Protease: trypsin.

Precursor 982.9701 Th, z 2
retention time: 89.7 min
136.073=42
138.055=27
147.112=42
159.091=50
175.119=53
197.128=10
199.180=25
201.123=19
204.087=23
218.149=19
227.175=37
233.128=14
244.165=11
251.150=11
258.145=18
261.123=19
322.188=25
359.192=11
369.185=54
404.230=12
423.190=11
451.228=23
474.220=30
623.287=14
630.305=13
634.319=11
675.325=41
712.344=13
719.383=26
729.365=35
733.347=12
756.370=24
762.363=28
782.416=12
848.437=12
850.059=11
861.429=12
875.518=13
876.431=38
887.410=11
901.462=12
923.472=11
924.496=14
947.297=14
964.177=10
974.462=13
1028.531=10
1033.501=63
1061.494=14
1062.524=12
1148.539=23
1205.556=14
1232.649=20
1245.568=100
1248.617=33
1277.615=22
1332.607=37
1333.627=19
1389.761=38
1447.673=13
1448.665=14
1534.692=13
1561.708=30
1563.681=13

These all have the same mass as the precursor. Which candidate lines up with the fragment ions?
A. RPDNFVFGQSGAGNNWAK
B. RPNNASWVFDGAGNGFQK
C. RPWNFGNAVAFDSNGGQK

Option A, RPDNFVFGQSGAGNNWAK. Matching the b and y ions to the spectrum gives 12 for A, 1 for B and 1 for C.

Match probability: 99%
Annotation:
147.112	y1
218.149	y2
404.230	y3
369.185	b3
630.305	b5
729.365	b6
876.431	b7
1148.539	b10
1205.556	b11
1333.627	b13
1447.673	b14
1561.708	b15
201.123	y2-NH3
887.410	y9-NH3
733.347	y14-NH3²⁺
712.344	b6-NH3
848.437	a7
974.462	p-NH3²⁺
159.091	immonium W
1448.665	b14 M+1